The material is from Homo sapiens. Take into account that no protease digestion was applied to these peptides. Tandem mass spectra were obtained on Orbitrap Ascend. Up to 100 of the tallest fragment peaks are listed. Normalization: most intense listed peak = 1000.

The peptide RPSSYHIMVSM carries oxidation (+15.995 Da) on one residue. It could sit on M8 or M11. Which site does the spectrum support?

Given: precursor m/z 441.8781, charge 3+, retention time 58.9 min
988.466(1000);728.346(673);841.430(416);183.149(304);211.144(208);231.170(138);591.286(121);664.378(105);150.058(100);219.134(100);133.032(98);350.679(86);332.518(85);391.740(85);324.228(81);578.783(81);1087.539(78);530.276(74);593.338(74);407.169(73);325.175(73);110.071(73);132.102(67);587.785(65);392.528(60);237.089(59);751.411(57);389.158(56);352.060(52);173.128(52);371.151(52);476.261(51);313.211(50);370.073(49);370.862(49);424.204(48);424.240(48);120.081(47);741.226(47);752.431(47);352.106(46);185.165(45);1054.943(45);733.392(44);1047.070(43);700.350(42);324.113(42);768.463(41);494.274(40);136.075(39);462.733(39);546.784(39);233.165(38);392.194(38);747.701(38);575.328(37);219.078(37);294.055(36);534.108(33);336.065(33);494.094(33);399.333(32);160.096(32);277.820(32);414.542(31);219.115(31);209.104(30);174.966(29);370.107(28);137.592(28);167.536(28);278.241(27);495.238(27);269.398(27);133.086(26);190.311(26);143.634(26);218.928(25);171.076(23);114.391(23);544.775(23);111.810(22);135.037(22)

Assigned site M8: RPSSYHIM[Oxidation]VSM. There is a fit between y1 at 150.058, b8 at 988.466 and b9 at 1087.539 and M8, and none between y1 at 150.058, b8 at 988.466 and b9 at 1087.539 and M11.

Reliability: confident
Interpreted peaks: 988.466 is b8, 728.346 is b6, 841.430 is b7, 591.286 is b5, 150.058 is y1, 578.783 is b10-H2O 2+, 1087.539 is b9, 110.071 is imm H, 587.785 is b10 2+, 237.089 is y2, 700.350 is a6, 136.075 is imm Y, 219.078 is y2-H2O